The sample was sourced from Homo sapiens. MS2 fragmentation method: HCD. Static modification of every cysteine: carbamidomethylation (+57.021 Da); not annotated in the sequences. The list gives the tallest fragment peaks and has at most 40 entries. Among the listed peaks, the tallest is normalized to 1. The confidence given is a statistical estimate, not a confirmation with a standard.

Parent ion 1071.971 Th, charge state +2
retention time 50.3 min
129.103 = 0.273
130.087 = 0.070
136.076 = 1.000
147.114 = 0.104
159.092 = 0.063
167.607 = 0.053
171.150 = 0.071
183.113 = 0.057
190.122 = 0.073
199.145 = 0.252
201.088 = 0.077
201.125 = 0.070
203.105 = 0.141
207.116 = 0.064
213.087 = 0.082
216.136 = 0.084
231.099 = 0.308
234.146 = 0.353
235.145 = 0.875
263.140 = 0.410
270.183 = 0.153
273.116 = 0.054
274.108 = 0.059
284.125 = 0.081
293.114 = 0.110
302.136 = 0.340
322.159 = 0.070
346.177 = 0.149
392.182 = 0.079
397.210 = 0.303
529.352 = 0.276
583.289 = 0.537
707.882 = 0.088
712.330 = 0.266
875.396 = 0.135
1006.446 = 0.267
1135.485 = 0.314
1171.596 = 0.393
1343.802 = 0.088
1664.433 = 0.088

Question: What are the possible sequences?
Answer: YVTEAEDSIEMYEWYSK
Match confidence: very high

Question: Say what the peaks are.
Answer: 147.11 [y1+ +K], 234.15 [y2+ +S], 397.21 [y3+ +Y], 583.29 [y4+ +W], 712.33 [y5+ +E], 875.40 [y6+ +Y], 1006.45 [y7+ +M], 1135.49 [y8+ +E], 263.14 [b2+ +YV], 129.10 [y1-H2O+], 130.09 [y1-NH3+], 216.14 [y2-H2O+], 346.18 [b3-H2O+], 235.15 [a2+], 183.11 [internal VT-H2O], 201.09 [internal EA], 201.13 [internal VT], 203.11 [internal TE-CO], 213.09 [internal TE-H2O], 231.10 [internal TE], 284.13 [internal TEA-H2O], 293.11 [internal YE], 302.14 [internal TEA], 136.08 [imm Y], 159.09 [imm W]

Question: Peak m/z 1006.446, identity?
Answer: m/z 1006.446 corresponds to y7+, i.e. the last 7 residues (MYEWYSK), charge 1+.